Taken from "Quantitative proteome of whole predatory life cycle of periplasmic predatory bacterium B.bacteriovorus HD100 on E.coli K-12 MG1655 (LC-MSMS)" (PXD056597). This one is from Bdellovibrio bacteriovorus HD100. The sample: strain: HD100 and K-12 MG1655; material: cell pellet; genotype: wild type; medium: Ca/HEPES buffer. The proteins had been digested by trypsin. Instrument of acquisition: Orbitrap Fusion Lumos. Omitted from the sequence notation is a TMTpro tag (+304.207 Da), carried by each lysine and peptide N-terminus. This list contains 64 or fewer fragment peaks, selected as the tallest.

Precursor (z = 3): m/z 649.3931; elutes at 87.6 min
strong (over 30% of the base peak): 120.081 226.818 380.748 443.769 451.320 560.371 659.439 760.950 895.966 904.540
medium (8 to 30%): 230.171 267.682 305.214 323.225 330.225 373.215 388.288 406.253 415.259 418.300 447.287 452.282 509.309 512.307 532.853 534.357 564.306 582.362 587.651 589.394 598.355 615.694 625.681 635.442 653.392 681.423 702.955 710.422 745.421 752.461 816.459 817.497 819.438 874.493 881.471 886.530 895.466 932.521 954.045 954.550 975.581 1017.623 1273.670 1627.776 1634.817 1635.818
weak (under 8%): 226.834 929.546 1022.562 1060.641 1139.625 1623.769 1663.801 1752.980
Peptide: AALVTSGLLAFM[+15.9949]K, very strong
Modifications: oxidation on M12; Molecular formula: C77[13C]14H154N16[15N]4O23S; Theoretical neutral mass: 1945.1568 Da; Error: +0.4 ppm; Share of listed intensity explained: 39%; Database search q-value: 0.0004; Taxon: Bdellovibrio bacteriovorus; Neutral mass: 1945.157 Da
Fragment matches: 451.320 y1; 598.355 y2; 745.421 y3; 373.215 y3++; 816.459 y4; 929.546 y5; 447.287 b2; 560.371 b3; 659.439 b4; 904.540 b7; 1017.623 b8; 534.357 y2-CH4SO; 681.423 y3-CH4SO; 752.461 y4-CH4SO; 886.530 b7-H2O; 120.081 imm(F); 305.214 cleaved tag